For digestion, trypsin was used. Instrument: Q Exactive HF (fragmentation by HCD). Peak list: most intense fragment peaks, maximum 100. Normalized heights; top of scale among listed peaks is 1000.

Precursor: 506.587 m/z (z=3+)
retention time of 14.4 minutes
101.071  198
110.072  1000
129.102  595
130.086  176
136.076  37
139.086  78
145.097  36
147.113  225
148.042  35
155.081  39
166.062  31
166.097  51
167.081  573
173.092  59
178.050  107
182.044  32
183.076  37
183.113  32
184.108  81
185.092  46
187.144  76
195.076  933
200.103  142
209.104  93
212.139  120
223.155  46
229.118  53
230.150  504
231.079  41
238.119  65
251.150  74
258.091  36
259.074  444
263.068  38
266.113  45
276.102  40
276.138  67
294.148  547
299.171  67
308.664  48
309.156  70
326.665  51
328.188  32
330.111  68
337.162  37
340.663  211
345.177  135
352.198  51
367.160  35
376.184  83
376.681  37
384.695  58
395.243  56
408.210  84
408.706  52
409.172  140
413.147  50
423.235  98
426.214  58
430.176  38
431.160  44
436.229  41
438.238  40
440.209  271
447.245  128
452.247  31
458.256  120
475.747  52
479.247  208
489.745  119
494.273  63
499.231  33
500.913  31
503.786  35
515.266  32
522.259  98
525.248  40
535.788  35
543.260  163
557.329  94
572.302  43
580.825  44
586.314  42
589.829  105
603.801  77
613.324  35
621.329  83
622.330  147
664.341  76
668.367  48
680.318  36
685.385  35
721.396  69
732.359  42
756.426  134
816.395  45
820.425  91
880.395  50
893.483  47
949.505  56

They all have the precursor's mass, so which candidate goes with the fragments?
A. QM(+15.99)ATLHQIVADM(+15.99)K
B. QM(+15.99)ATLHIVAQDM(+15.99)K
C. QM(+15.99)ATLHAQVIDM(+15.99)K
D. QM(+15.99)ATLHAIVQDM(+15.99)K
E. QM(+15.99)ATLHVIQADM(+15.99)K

The answer is QM(+15.99)ATLHAQVIDM(+15.99)K, option C. Matched b and y fragment ions: 8 for A, 8 for B, 10 for C, 8 for D and 8 for E.

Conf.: confident, 99%
Peak annotations:
147.113 y1
294.148 y2
409.172 y3
522.259 y4
621.329 y5
820.425 y7
479.247 y8++
535.788 y9++
586.314 y10++
276.102 b2
129.102 y1-H2O
130.086 y1-NH3
230.150 y2-CH4SO
276.138 y2-H2O
345.177 y3-CH4SO
557.329 y5-CH4SO
685.385 y6-CH4SO
732.359 y6-NH3
756.426 y7-CH4SO
893.483 y8-CH4SO
447.245 y8-CH4SO++
503.786 y9-CH4SO++
613.324 y11-NH3++
258.091 b2-H2O
259.074 b2-NH3
330.111 b3-NH3
430.176 b4-H2O
431.160 b4-NH3
543.260 b5-H2O
680.318 b6-H2O
340.663 b6-H2O++
376.184 b7-H2O++
880.395 b8-NH3
440.209 b8-H2O++
489.745 b9-H2O++
603.801 b11-H2O++
101.071 a1
500.913 precursor-NH3+++
145.097 int. AT-CO
155.081 int. AT-H2O
173.092 int. AT
200.103 int. AQ
209.104 int. HA
223.155 int. LH-CO
229.118 int. ID
251.150 int. LH
263.068 int. DM(+15.99)
299.171 int. AQV
328.188 int. VID
337.162 int. HAQ
352.198 int. TLH
423.235 int. ATLH
436.229 int. HAQV
110.072 imm H